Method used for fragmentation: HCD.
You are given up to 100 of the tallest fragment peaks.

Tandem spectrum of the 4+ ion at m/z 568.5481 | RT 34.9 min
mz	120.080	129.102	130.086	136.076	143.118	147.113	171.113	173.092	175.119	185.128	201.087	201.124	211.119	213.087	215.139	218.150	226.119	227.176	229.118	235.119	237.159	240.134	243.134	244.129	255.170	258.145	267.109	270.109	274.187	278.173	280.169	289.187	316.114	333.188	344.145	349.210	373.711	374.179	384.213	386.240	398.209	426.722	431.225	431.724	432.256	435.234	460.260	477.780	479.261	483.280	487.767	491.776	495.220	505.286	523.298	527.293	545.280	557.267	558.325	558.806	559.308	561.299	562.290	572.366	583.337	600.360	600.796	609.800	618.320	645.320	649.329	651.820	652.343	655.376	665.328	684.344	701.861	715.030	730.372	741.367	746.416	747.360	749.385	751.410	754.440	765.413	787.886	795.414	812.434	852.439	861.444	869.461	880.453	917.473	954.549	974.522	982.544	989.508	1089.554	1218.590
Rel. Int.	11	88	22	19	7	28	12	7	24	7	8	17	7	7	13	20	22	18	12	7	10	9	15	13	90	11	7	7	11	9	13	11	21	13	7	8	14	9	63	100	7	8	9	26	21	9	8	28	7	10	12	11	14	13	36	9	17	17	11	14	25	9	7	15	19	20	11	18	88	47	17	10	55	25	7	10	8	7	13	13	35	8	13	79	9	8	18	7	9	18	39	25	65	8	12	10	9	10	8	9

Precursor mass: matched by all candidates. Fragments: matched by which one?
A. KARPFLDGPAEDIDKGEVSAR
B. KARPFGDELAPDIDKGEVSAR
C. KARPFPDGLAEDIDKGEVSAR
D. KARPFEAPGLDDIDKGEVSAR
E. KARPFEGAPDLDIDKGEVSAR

Choose C, KARPFPDGLAEDIDKGEVSAR.

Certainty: 99%
Fragment assignments: Imm-F 120.080, y1 175.119, internal VSA-18 240.134, internal VSA 258.145, internal PDG 270.109, internal AED 316.114, y3 333.188, internal DID 344.145, b6(2+) 349.210, y7(2+) 373.711, b7-17(2+) 398.209, b8-17(2+) 426.722, y8(2+) 431.225, y4 432.256, b8(2+) 435.234, y9(2+) 487.767, b9(2+) 491.776, b10(2+) 527.293, y10(2+) 545.280, y5 561.299, a5 572.366, b5-17 583.337, b5 600.360, y11-18(2+) 600.796, y11(2+) 609.800, y6 618.320, y12(2+) 645.320, b12(2+) 649.329, y13(2+) 701.861, y20(3+) 715.030, y14(2+) 730.372, y7 746.416, y15(2+) 787.886, b7-17 795.414, b7 812.434, b8-17 852.439, y8 861.444, b8 869.461, a9 954.549, y9 974.522, b9 982.544, y10 1089.554, y11 1218.590